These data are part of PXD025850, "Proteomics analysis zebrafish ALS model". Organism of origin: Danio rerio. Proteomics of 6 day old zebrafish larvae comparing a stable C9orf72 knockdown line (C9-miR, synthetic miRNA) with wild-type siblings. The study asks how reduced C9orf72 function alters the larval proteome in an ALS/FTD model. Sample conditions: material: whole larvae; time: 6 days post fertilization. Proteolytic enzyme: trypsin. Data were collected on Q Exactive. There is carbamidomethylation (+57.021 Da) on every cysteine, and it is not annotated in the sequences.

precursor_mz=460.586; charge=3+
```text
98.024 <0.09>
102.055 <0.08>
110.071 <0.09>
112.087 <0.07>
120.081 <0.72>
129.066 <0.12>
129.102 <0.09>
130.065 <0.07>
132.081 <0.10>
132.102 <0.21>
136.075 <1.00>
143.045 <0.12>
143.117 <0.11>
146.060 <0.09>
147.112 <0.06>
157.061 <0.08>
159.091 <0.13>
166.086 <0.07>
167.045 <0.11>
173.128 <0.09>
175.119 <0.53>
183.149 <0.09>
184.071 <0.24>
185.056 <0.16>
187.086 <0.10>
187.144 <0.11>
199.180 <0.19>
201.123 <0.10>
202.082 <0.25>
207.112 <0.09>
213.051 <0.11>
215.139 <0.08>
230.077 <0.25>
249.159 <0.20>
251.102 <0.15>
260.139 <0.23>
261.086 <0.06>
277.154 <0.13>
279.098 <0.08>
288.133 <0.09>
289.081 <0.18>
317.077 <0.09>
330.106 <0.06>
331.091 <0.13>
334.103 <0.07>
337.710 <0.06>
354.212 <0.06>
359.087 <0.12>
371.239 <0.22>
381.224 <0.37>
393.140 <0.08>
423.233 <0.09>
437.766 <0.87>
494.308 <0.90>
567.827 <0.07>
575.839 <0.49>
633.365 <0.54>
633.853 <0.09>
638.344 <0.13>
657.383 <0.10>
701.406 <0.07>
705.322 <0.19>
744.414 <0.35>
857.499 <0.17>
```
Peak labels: Imm-R-NH3 112.09, Imm-F 120.08, Imm-Y 136.08, int LS-CO 173.13, y1 175.12, int LS 201.12, a2 202.08, b2-NH3 213.05, b2 230.08, int YL-CO 249.16, int DY-CO 251.10, int YL 277.15, int DY 279.10, y5²⁺ 337.71, y3-NH3 354.21, y3 371.24, y6²⁺ 381.22, b3 393.14, y7²⁺ 437.77, y8²⁺ 494.31, y9²⁺ 575.84, y5-NH3 657.38, y6-NH3 744.41, y7-NH3 857.50
Likeliest peptide: NDYLLSFRPVR (prob. 0.99)
PTMs: none
Matched intensity: 60%
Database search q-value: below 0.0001
Protein match: Beta-crystallin B1 (crybb1l1, E7F8M1)
Protein positions: 104-114
Species: Danio rerio
Precursor neutral mass: 1378.736 Da